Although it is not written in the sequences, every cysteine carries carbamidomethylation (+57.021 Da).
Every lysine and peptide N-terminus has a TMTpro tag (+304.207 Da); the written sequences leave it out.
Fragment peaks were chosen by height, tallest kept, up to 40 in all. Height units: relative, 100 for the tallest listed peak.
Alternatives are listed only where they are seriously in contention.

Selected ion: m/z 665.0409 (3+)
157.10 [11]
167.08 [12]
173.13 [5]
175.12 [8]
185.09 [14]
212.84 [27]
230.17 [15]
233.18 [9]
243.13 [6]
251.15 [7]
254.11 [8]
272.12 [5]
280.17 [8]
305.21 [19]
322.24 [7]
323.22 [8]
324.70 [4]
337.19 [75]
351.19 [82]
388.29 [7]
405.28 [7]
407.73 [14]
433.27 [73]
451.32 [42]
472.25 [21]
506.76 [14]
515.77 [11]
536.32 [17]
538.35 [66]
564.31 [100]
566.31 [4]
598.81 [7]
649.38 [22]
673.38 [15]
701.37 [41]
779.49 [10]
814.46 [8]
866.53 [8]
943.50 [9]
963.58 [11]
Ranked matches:
1. QMHLESPSLQSK, very strong, 99%
Mass error: +2.5 ppm | Share of listed intensity explained: 79% | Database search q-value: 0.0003 | Protein match: Serine/arginine repetitive matrix 2 (Srrm2, A0A8I6A2Y2) | Neutral mass: 1992.101 Da | Residues the ladder does not order: L9-Q10
Peak labels: 157.10: int(SP-CO) | 167.08: int(SP-H2O) | 185.09: int(SP) | 243.13: int(LE) | 251.15: int(HL) | 254.11: int(SPS-H2O) | 272.12: int(SPS) | 305.21: cleaved tag | 324.70: y(3)-H2O++ | 351.19: b(3)++ | 405.28: a(1) | 407.73: b(4)++ | 433.27: b(1) | 451.32: y(1) | 472.25: b(5)++ | 506.76: b(6)-H2O++ | 515.77: b(6)++ | 536.32: a(2) | 538.35: y(2) | 564.31: b(2) | 598.81: b(8)-H2O++ | 649.38: y(3)-NH3 | 673.38: a(3) | 701.37: b(3) | 779.49: y(4) | 814.46: b(4) | 866.53: y(5) | 943.50: b(5) | 963.58: y(6)

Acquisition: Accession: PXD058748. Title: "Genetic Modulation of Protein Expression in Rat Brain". Species of origin: Rattus norvegicus. Conditions of this sample: material: whole brain. Proteins were subjected to digestion with trypsin. The instrument was Orbitrap Fusion, and the fragmentation method was HCD.